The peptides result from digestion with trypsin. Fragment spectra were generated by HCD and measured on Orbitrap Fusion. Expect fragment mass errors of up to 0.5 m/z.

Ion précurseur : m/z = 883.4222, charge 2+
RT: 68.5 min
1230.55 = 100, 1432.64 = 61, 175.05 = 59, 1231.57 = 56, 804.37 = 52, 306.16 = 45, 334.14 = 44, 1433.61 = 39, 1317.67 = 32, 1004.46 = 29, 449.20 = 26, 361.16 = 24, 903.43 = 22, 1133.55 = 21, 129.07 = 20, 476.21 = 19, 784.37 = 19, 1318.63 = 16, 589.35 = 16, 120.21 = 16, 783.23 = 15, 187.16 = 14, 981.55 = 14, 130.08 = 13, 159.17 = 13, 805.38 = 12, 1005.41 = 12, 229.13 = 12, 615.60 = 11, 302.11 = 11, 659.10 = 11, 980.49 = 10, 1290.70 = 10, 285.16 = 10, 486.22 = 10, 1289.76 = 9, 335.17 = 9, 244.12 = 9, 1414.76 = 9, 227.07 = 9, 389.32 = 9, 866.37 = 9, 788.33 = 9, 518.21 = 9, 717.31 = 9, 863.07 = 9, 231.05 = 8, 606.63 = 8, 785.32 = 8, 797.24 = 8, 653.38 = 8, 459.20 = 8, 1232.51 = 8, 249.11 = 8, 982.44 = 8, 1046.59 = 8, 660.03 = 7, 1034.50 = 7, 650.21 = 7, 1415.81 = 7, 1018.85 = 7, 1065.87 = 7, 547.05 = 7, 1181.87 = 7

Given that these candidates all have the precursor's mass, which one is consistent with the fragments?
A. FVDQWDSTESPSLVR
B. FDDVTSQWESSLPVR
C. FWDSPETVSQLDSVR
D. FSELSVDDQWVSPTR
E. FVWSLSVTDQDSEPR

The answer is C, FWDSPETVSQLDSVR.

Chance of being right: 99%
Marked peaks: 159.17 -> immonium W | 175.05 -> y1 | 306.16 -> a2 | 334.14 -> b2 | 361.16 -> y3 | 449.20 -> b3 | 459.20 -> y4-NH3 | 476.21 -> y4 | 518.21 -> b4-H2O | 589.35 -> y5 | 650.21 -> y12-H2O 2+ | 717.31 -> y6 | 804.37 -> y7 | 805.38 -> y7 13C | 903.43 -> y8 | 1004.46 -> y9 | 1005.41 -> y9 13C | 1133.55 -> y10 | 1230.55 -> y11 | 1231.57 -> y11 13C | 1290.70 -> b11 | 1317.67 -> y12 | 1318.63 -> y12 13C | 1432.64 -> y13 | 1433.61 -> y13 13C